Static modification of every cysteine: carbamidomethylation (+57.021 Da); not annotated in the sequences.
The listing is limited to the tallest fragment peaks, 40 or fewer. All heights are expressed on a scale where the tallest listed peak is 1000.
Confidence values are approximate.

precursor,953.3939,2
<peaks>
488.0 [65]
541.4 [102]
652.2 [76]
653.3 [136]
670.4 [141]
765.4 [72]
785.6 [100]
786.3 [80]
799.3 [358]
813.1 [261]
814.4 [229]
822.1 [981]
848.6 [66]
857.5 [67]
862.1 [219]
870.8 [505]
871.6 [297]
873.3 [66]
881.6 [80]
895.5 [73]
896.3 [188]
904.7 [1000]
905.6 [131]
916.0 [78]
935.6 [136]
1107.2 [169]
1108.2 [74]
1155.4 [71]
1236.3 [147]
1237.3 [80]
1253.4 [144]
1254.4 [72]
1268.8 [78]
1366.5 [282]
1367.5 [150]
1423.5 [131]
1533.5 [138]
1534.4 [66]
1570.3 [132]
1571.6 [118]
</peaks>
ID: KDEPAEES(+79.97)DGDLGFGLF (prob. 0.99)
Mods: phosphorylation on S8
Cleavages seen: 9 of 16
Termini: one end was not made by the enzyme
Order not shown by the fragments: K1-E3, P4-A5, S8-D11, F14-G15
Peaks accounted for:
<peaks>
488.0 [65] [unknown]
541.4 [102] [b5]
652.2 [76] [b6-H2O]
653.3 [136] [y6 or b6-NH3]
670.4 [141] [b6]
765.4 [72] [b15-H3PO4++]
785.6 [100] [unknown]
786.3 [80] [unknown]
799.3 [358] [b7]
813.1 [261] [unknown]
814.4 [229] [b15++]
822.1 [981] [b16-H3PO4++]
848.6 [66] [unknown]
857.5 [67] [unknown]
862.1 [219] [unknown]
870.8 [505] [b16++]
871.6 [297] [unknown]
873.3 [66] [unknown]
881.6 [80] [unknown]
895.5 [73] [unknown]
896.3 [188] [unknown]
904.7 [1000] [precursor-H3PO4++]
905.6 [131] [unknown]
916.0 [78] [unknown]
935.6 [136] [unknown]
1107.2 [169] [y10]
1108.2 [74] [y10 isotope]
1155.4 [71] [b11-H3PO4]
1236.3 [147] [y11 or b11-NH3]
1237.3 [80] [unknown]
1253.4 [144] [b11]
1254.4 [72] [b11 isotope]
1268.8 [78] [unknown]
1366.5 [282] [b12]
1367.5 [150] [b12 isotope]
1423.5 [131] [b13]
1533.5 [138] [y14]
1534.4 [66] [y14 isotope]
1570.3 [132] [unknown]
1571.6 [118] [unknown]
</peaks>

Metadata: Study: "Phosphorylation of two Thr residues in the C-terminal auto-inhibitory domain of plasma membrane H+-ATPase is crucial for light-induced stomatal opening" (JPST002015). Sample origin: Arabidopsis thaliana. The study asks how blue light activates the plasma membrane H+-ATPase in Arabidopsis guard cells. Guard cell protoplasts pre-illuminated with red light were given a blue light pulse and sampled before and at timepoints after the pulse for phosphoproteome analysis. Site-directed mutants of AHA1 phosphosites were used to test function. The sample: material: guard cell protoplasts; extract: phosphopeptides (HAMMOC enrichment). Enzyme: trypsin. Instrument used: LTQ Orbitrap. Low-resolution MS/MS; allow 0.5 m/z on fragment masses.